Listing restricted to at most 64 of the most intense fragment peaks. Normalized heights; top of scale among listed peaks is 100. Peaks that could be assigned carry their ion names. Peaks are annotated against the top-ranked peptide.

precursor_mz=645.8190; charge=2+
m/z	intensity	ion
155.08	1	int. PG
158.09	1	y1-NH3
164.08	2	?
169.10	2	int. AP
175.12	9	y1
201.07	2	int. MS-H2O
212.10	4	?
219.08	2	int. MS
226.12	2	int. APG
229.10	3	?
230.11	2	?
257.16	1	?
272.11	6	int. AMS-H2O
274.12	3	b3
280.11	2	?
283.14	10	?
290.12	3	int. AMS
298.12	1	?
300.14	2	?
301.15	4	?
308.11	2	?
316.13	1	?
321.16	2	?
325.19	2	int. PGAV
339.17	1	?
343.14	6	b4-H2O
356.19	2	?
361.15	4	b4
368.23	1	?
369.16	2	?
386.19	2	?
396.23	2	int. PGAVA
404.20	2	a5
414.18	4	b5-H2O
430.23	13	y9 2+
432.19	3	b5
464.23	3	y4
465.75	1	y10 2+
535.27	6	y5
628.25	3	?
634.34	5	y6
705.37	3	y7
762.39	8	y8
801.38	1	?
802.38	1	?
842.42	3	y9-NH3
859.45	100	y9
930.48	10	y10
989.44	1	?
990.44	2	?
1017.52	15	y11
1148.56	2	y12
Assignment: AAMSAPGAVAGMTR
Match confidence: firm
Modified residues: none | Chemical formula: C52H91N17O17S2 | Precursor error: +1.1 ppm | Matched intensity: 81% | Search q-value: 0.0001 | From protein: YdbS-like PH domain-containing protein (CHLRE_01g025350v5, A0A2K3E6F2) | Position in protein: 94-107 | Taxon: Chlamydomonas reinhardtii | Residues the ladder does not order: G11-T13

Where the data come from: Derived from Chlamydomonas reinhardtii. Protease for the digest: trypsin. Instrument for these spectra: Orbitrap Exploris 480.